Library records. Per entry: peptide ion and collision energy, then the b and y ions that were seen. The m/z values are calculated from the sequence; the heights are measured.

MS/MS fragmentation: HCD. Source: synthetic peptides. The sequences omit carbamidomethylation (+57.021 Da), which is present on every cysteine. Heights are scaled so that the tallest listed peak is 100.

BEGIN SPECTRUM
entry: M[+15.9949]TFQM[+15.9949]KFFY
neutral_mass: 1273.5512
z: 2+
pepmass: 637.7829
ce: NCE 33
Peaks
> 182.081;100 "y(1)"
> 249.090;55 "b(2)"
> 396.159;21 "b(3)"
> 524.217;14 "b(4)"
> 604.313;16 "y(4)"
> 671.253;8 "b(5)"
> 751.348;11 "y(5)"
> 799.348;17 "b(6)"
> 946.416;27 "b(7)"
> 1026.475;7 "y(7)"
END SPECTRUM

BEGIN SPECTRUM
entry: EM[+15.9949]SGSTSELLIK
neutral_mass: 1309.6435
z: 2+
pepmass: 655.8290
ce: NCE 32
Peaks
> 147.113;64 "y(1)"
> 260.197;64 "y(2)"
> 277.085;31 "b(2)"
> 364.117;5 "b(3)"
> 373.281;36 "y(3)"
> 486.365;25 "y(4)"
> 517.790;29 "y(10)^2"
> 615.408;12 "y(5)"
> 702.440;45 "y(6)"
> 803.487;54 "y(7)"
> 825.293;3 "b(8)"
> 890.519;36 "y(8)"
> 947.541;45 "y(9)"
> 1034.573;100 "y(10)"
END SPECTRUM

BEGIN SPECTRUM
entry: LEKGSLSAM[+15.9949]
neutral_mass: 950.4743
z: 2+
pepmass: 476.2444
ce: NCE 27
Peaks
> 166.053;100 "y(1)"
> 237.090;21 "y(2)"
> 243.134;8 "b(2)"
> 324.122;7 "y(3)"
> 393.721;2 "b(8)^2"
> 437.206;2 "y(4)"
> 515.282;3 "b(5)"
> 628.366;10 "b(6)"
> 709.355;18 "y(7)"
> 715.398;10 "b(7)"
> 786.436;23 "b(8)"
> 838.398;69 "y(8)"
END SPECTRUM

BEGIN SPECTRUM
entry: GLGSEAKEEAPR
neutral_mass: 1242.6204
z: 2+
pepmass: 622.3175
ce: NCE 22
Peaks
> 171.113;7 "b(2)"
> 175.119;6 "y(1)"
> 228.134;5 "b(3)"
> 272.172;25 "y(2)"
> 315.166;8 "b(4)"
> 343.209;55 "y(3)"
> 444.209;13 "b(5)"
> 465.238;7 "y(8)^2"
> 472.251;30 "y(4)"
> 508.754;21 "y(9)^2"
> 515.246;16 "b(6)"
> 537.265;100 "y(10)^2"
> 593.807;14 "y(11)^2"
> 601.294;47 "y(5)"
> 643.341;17 "b(7)"
> 729.389;30 "y(6)"
> 772.384;19 "b(8)"
> 800.426;41 "y(7)"
> 901.426;32 "b(9)"
> 929.469;12 "y(8)"
> 972.463;17 "b(10)"
> 1016.501;4 "y(9)"
> 1073.522;14 "y(10)"
END SPECTRUM

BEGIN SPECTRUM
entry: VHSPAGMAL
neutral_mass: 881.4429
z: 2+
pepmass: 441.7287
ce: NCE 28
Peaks
> 132.102;100 "y(1)"
> 203.139;50 "y(2)"
> 237.135;12 "b(2)"
> 324.167;19 "b(3)"
> 340.663;8 "b(7)^2"
> 376.181;3 "b(8)^2"
> 492.257;3 "b(5)"
> 549.278;38 "b(6)"
> 680.318;74 "b(7)"
> 751.356;37 "b(8)"
END SPECTRUM

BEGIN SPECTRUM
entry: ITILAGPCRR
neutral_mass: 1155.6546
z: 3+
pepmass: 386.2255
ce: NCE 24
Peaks
> 175.119;2 "y(1)"
> 215.139;9 "b(2)"
> 294.655;1 "y(4)^2"
> 323.166;3 "y(5)^2"
> 328.223;1 "b(3)"
> 358.685;10 "y(6)^2"
> 415.227;25 "y(7)^2"
> 471.769;81 "y(8)^2"
> 522.293;100 "y(9)^2"
> 588.303;1 "y(4)"
> 645.325;1 "y(5)"
> 716.362;1 "y(6)"
> 829.446;1 "y(7)"
END SPECTRUM

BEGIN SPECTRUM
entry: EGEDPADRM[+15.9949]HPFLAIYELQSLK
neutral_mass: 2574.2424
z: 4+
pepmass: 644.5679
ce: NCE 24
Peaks
> 147.113;12 "y(1)"
> 187.071;3 "b(2)"
> 260.197;6 "y(2)"
> 294.689;10 "y(5)^2"
> 347.229;22 "y(3)"
> 359.211;3 "y(6)^2"
> 431.141;4 "b(4)"
> 440.742;52 "y(7)^2"
> 475.287;35 "y(4)"
> 497.284;3 "y(8)^2"
> 528.237;4 "b(14)^3"
> 577.730;3 "b(10)^2"
> 588.372;92 "y(5)"
> 663.300;2 "b(17)^3"
> 699.791;2 "b(12)^2"
> 711.406;3 "y(12)^2"
> 715.710;15 "y(18)^3"
> 717.414;100 "y(6)"
> 754.053;4 "y(19)^3"
> 756.333;9 "b(13)^2"
> 791.851;71 "b(14)^2"
> 797.067;4 "y(20)^3"
> 816.074;8 "y(21)^3"
> 848.393;62 "b(15)^2"
> 880.477;86 "y(7)"
> 929.925;12 "b(16)^2"
> 993.562;6 "y(8)"
> 994.446;11 "b(17)^2"
> 1050.988;2 "b(18)^2"
> 1064.599;2 "y(9)"
END SPECTRUM